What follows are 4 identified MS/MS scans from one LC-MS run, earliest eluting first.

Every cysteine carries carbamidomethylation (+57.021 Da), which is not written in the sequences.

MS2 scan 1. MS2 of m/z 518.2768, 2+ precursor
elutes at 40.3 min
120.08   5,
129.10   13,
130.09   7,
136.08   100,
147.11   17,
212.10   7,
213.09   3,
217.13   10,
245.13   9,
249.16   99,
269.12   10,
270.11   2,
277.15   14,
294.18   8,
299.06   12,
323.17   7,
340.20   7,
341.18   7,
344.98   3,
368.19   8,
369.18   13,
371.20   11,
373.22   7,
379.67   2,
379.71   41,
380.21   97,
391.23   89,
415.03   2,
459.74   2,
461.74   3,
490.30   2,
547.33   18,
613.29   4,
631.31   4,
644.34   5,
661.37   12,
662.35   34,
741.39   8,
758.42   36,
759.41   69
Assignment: LYPN(+0.98)GVPFK (0.90)
Error: -4.5 ppm
From protein: UBX domain-containing protein 11 (UBXN11, Q5T124)
Peaks accounted for:
immonium Y: 136.08
a2: 249.16
y7 2+: 380.21
y3: 391.23
y7: 759.41
y6: 662.35
y5: 547.33
y1: 147.11
b2: 277.15
internal PN(+0.98)GV: 369.18
y1-H2O: 129.10
internal PF-CO: 217.13
internal PF: 245.13
y2: 294.18
y6-NH3 2+: 323.17
y3-H2O: 373.22
y1-NH3: 130.09
immonium F: 120.08
internal PN(+0.98): 213.09
y8 2+: 461.74
internal PN(+0.98)G: 270.11
y4: 490.30

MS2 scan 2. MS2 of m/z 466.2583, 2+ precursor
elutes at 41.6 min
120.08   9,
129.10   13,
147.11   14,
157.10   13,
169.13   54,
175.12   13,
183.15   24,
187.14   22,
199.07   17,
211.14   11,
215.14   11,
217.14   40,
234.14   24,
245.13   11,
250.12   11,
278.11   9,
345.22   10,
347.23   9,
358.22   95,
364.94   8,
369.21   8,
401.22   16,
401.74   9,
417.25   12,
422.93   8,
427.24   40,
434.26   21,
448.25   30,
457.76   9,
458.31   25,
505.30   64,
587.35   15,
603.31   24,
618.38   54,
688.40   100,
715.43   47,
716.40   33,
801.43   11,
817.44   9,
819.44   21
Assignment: (+42.01)-SSPLASLSK (0.99)
Error: -0.2 ppm
From protein: UBX domain-containing protein 11 (UBXN11, Q5T124)
Peaks accounted for:
y7 2+: 358.22
y5: 505.30
y6: 618.38
y7: 715.43
y2: 234.14
y4: 434.26
b2-H2O: 199.07
y1: 147.11
y1-H2O: 129.10
y3: 347.23
y8 2+: 401.74
internal SPLA: 369.21

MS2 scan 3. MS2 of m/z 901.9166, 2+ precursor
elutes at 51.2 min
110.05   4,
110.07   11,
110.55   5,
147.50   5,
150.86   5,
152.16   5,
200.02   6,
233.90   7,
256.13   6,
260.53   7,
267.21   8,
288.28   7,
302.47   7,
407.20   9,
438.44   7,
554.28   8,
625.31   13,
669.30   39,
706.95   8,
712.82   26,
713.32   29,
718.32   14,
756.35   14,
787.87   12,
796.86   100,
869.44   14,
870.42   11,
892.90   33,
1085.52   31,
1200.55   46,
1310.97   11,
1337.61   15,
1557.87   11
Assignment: (-17.03)-QVPASHDSELMAFMTR (0.99)
Error: +3.3 ppm
From protein: UBX domain-containing protein 11 (UBXN11, Q5T124)
Peaks accounted for:
y14 2+: 796.86
y10: 1200.55
y11 2+: 669.30
parent-H2O 2+: 892.90
y9: 1085.52
y12 2+ iso1: 713.32
y12 2+: 712.82
y11: 1337.61
y6: 756.35
y7: 869.44
b7: 718.32
y5: 625.31
y14-H2O 2+: 787.87
immonium H: 110.07
y3: 407.20
y4: 554.28
internal PAS: 256.13

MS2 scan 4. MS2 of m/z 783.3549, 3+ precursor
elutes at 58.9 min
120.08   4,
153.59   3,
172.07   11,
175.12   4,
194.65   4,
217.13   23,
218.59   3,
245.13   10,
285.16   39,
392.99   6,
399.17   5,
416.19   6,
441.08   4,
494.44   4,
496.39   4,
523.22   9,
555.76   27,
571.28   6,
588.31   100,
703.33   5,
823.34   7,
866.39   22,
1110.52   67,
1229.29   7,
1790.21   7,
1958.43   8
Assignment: NGIMMFDGPFQPFYDPSTQR (0.90)
Error: +1.1 ppm
From protein: UBX domain-containing protein 11 (UBXN11, Q5T124)
Peaks accounted for:
y5: 588.31
y9: 1110.52
b3: 285.16
y9 2+: 555.76
y7: 866.39
b2: 172.07
internal IM: 245.13
internal PFYD: 523.22
y5-NH3: 571.28
b4: 416.19
y6: 703.33
b4-NH3: 399.17
immonium F: 120.08
y1: 175.12

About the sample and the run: The origin of the sample is Homo sapiens. Proteins were cut into peptides with trypsin. Fragmentation was done with HCD.